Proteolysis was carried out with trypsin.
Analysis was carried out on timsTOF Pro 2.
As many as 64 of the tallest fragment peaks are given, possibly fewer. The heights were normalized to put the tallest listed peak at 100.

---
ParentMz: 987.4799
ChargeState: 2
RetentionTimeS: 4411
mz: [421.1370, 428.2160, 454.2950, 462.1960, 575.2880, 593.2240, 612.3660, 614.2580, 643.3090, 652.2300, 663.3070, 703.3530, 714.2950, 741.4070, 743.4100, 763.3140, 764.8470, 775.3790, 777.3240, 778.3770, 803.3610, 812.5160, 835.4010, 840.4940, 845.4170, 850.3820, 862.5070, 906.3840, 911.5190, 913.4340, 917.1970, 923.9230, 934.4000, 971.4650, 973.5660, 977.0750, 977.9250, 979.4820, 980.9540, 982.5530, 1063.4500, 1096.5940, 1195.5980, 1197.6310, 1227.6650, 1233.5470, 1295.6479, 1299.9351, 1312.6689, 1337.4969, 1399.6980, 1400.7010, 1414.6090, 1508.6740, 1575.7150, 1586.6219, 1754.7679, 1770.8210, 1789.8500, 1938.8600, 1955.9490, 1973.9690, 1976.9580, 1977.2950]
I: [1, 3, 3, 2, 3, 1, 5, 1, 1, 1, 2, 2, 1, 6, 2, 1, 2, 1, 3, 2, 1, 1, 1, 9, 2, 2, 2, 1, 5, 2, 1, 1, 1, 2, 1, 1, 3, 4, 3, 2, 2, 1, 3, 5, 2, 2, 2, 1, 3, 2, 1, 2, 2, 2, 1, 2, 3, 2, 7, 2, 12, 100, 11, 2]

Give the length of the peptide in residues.
Its length is 20 residues.

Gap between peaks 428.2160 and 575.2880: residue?
Delta = 147.0720; match: phenylalanine (F) (residue mass 147.0684).

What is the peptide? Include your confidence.
AIGGEFSDTNAAVEGTPLPK
Confidence in the match: highly likely, 90%

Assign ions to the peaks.
454.2950  y4
612.3660  y6
741.4070  y7
840.4940  y8
911.5190  y9
982.5530  y10
1096.5940  y11
1197.6310  y12
1312.6689  y13
1399.6980  y14
1789.8500  y18
428.2160  b5
575.2880  b6
777.3240  b8
1063.4500  b11
1233.5470  b13
1295.6479  y13-NH3
1973.9690  precursor
1400.7010  y14 iso1

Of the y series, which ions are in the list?
y4, y6, y7, y8, y9, y10, y11, y12, y13, y14 and y18.

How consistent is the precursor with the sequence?
Since the calculated m/z is 987.4944, the error works out to -14.7 ppm.

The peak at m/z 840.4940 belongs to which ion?
Identity of m/z 840.4940: y8 - the last 8 residues (VEGTPLPK), charge 1+.